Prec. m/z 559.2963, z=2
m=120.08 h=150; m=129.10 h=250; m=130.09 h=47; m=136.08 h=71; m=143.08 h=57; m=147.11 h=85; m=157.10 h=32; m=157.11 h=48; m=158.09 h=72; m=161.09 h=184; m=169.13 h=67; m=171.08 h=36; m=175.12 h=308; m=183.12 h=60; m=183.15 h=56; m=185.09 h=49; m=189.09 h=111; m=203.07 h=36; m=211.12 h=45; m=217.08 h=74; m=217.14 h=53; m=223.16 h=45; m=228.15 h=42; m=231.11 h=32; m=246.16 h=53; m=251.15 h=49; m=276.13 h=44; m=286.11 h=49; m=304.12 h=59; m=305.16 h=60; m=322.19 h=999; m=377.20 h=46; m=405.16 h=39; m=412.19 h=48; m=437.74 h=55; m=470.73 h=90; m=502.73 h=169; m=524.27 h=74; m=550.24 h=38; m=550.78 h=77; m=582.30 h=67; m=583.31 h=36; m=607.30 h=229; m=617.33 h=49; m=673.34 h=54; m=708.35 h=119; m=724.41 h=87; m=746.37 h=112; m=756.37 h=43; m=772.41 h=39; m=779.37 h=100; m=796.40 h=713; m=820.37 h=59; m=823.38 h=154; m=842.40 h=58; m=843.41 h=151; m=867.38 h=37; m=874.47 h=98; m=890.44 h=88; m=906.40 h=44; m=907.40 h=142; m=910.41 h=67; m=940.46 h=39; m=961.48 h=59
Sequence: RAPQEVDFR
Certainty: 90%
Modified residues: none; Elemental formula: C48H76N16O15; Calculated monoisotopic mass: 1116.5676 Da; Intensity explained: 42%; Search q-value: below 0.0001; Protein: Vitellogenin domain-containing protein (101743290, A0A8R2M810); Neutral mass: 1116.578 Da; Residues whose order the peaks leave open: P3-E5, V6-D7
Labelled peaks:
m=120.08 h=150 <imm. F>; m=129.10 h=250 <none>; m=130.09 h=47 <none>; m=136.08 h=71 <none>; m=143.08 h=57 <none>; m=147.11 h=85 <none>; m=157.10 h=32 <none>; m=157.11 h=48 <none>; m=158.09 h=72 <y1-NH3>; m=161.09 h=184 <none>; m=169.13 h=67 <none>; m=171.08 h=36 <none>; m=175.12 h=308 <y1>; m=183.12 h=60 <none>; m=183.15 h=56 <none>; m=185.09 h=49 <none>; m=189.09 h=111 <none>; m=203.07 h=36 <none>; m=211.12 h=45 <b2-NH3>; m=217.08 h=74 <none>; m=217.14 h=53 <none>; m=223.16 h=45 <none>; m=228.15 h=42 <b2>; m=231.11 h=32 <none>; m=246.16 h=53 <none>; m=251.15 h=49 <none>; m=276.13 h=44 <none>; m=286.11 h=49 <none>; m=304.12 h=59 <none>; m=305.16 h=60 <y2-NH3>; m=322.19 h=999 <y2>; m=377.20 h=46 <none>; m=405.16 h=39 <none>; m=412.19 h=48 <none>; m=437.74 h=55 <none>; m=470.73 h=90 <none>; m=502.73 h=169 <none>; m=524.27 h=74 <none>; m=550.24 h=38 <none>; m=550.78 h=77 <p-NH3 2+>; m=582.30 h=67 <b5>; m=583.31 h=36 <none>; m=607.30 h=229 <none>; m=617.33 h=49 <none>; m=673.34 h=54 <none>; m=708.35 h=119 <none>; m=724.41 h=87 <none>; m=746.37 h=112 <none>; m=756.37 h=43 <none>; m=772.41 h=39 <none>; m=779.37 h=100 <b7-NH3>; m=796.40 h=713 <b7>; m=820.37 h=59 <none>; m=823.38 h=154 <none>; m=842.40 h=58 <none>; m=843.41 h=151 <none>; m=867.38 h=37 <none>; m=874.47 h=98 <none>; m=890.44 h=88 <y7>; m=906.40 h=44 <none>; m=907.40 h=142 <none>; m=910.41 h=67 <none>; m=940.46 h=39 <none>; m=961.48 h=59 <y8>

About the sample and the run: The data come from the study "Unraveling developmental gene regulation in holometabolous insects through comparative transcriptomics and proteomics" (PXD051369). organism=Bombyx mori. Recorded for this sample: material: whole animal; time: pupa, day 3 post-pupation; stage: pupa. The enzyme used for digestion was trypsin. Peptides were fragmented with HCD and the spectra were recorded on Orbitrap Exploris 480.